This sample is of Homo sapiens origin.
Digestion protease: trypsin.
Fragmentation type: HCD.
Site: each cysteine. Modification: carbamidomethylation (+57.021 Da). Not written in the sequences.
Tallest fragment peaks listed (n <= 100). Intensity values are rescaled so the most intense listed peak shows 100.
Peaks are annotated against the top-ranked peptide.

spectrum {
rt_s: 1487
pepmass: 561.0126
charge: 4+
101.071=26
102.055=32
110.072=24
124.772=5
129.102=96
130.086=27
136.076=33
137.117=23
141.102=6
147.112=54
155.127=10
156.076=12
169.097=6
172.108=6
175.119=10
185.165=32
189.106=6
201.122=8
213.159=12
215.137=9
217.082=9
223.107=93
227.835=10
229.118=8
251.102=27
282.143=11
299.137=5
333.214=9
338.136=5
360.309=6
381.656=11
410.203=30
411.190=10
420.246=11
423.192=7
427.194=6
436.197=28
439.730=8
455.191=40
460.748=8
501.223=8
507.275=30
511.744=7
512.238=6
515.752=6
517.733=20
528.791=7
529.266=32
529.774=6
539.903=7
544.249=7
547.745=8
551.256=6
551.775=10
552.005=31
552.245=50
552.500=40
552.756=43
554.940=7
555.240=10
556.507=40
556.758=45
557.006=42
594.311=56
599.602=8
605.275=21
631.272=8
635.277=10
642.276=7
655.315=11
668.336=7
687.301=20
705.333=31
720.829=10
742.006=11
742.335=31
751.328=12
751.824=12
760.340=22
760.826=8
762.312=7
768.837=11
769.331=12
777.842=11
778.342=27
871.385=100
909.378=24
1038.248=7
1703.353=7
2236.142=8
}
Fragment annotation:
147.112	y1 +K
333.214	y3 +SV
420.246	y4 +S
507.275	y5 +S
594.311	y6 +S
777.842	y14^2
605.275	y16^3 +MK
760.340	b13^2
129.102	y1-H2O
130.086	y1-NH3
705.333	y7-NH3
768.837	y14-H2O^2
769.331	y14-NH3^2
282.143	b3-NH3
410.203	b4-H2O
411.190	b4-NH3
687.301	b12-NH3^2
751.328	b13-H2O^2
751.824	b13-NH3^2
101.071	a1
172.108	a2
556.507	precursor-H2O^4
556.758	precursor-NH3^4
102.055	imm(E)
557.006	precursor-NH3^4 isotope
Peptide: QAVEMKN[Deamidated]DKSEEEQSSSSVK
Conf.: likely, 70%
Other contenders: QAVEMKNDKSEEEQ[Deamidated]SSSSVK - unlikely, 15%
From protein: Heterogeneous nuclear ribonucleoproteins C1/C2 (HNRNPC, P07910) | Protein positions: 224-243 | Species: Homo sapiens | Precursor neutral mass: 2240.021 Da